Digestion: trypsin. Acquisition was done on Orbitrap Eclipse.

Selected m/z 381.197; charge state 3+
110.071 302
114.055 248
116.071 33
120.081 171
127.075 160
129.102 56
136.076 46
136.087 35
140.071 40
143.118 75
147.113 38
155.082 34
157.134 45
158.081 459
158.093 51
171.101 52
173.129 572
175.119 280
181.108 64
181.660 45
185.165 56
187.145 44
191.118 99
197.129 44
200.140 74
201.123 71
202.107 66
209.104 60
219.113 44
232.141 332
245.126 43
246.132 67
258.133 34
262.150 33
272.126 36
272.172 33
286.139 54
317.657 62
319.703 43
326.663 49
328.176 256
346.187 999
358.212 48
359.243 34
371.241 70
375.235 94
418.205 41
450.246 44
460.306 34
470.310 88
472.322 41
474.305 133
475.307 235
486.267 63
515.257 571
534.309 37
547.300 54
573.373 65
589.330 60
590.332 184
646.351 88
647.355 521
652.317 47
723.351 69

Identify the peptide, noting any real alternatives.
- SLAFAHPADGR	0.99

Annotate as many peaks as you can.
ion	m/z
a2	173.13
y5	515.26
y2	232.14
immonium H	110.07
y1	175.12
immonium F	120.08
b2	201.12
y7	723.35
y6-H2O^2	317.66
y1-NH3	158.09
y6^2	326.66
y6	652.32
y4	418.21
y5^2	258.13